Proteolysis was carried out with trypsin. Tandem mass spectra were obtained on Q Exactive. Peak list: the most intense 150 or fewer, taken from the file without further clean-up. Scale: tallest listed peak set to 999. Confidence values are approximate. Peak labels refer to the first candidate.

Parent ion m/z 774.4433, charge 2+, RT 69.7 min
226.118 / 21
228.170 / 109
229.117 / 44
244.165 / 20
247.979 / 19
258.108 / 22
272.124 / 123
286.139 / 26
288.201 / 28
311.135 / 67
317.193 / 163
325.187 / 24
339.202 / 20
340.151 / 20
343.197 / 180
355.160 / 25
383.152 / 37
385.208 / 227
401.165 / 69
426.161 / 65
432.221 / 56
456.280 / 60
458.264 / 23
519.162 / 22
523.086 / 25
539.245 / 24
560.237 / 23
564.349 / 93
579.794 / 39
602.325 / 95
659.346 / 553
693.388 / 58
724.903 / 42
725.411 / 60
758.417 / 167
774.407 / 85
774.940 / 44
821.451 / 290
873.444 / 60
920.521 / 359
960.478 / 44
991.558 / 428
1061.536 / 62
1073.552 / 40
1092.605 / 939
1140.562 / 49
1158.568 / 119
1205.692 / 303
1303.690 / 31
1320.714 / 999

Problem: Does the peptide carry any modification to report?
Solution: None.

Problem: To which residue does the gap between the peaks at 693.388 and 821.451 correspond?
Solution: The gap comes to 128.063. The residue that fits is glutamine (Q), residue mass 128.059.

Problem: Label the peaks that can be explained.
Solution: 1320.714 y11, 1092.605 y9, 991.558 y8, 920.521 y7, 1205.692 y10, 821.451 y6, 343.197 b3, 228.170 b2, 564.349 y4, 456.280 b4, 693.388 y5, 229.117 int DI, 724.903 y12++, 1303.690 y11-NH3, 288.201 y2, 325.187 b3-H2O, 458.264 int KDIT, 258.108 int QE

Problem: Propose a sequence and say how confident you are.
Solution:
1. VKDITAVQEYLLR	0.99

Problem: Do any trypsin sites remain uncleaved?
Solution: The missed-cleavage count is 1, with no cut after K2.

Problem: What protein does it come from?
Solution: DNA-directed RNA polymerase subunit beta' (rpoC, A0A0B6AHY8), residues 1037 to 1049.

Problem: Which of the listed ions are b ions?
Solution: b2, b3 and b4.